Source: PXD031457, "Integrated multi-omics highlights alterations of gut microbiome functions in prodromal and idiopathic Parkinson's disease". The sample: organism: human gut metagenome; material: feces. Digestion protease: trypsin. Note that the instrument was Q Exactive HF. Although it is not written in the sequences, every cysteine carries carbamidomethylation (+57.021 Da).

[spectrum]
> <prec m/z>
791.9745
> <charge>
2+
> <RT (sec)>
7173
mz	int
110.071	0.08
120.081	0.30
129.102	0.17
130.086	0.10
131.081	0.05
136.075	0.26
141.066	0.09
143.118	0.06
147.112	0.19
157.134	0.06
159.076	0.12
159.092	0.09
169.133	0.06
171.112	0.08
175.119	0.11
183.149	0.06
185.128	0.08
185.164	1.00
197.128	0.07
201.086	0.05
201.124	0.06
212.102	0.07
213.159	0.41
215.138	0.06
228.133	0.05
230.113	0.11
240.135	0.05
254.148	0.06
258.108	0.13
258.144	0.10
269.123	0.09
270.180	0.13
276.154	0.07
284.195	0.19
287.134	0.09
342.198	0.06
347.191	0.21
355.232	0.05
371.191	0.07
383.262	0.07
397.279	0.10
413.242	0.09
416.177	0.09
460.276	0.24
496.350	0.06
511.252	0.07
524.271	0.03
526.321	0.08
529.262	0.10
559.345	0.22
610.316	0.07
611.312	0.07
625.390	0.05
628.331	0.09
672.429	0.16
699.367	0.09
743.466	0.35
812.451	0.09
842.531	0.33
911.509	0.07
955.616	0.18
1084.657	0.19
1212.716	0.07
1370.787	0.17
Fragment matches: 147.112 is y1; 276.154 is y2; 347.191 is y3; 460.276 is y4; 559.345 is y5; 672.429 is y6; 743.466 is y7; 842.531 is y8; 955.616 is y9; 1084.657 is y10; 1212.716 is y11; 1370.787 is y13; 213.159 is b2; 270.180 is b3; 628.331 is b6; 911.509 is b9; 129.102 is y1-H2O; 130.086 is y1-NH3; 258.144 is y2-H2O; 610.316 is b6-H2O; 185.164 is a2; 131.081 is GT-CO internal; 141.066 is GT-H2O internal; 143.118 is IG-CO internal; 157.134 is AI-CO internal; 159.076 is GT internal; 171.112 is IG internal; 185.128 is AI internal; 201.086 is AE internal; 212.102 is TQ-H2O internal; 230.113 is TQ internal; 258.108 is QE internal; 269.123 is GTQ-H2O internal; 284.195 is LVA internal; 287.134 is GTQ internal; 371.191 is QEL internal; 383.262 is VAIV internal; 397.279 is LVAI internal; 416.177 is GTQE internal
Hits:
* VIGTQELVAIVLAEK: very strong, 99%
Modified residues: none; Molecular formula: C72H127N17O22; Calculated mass: 1581.9342 Da; Bonds covered: 13 of 14; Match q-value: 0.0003; Precursor neutral mass: 1581.934 Da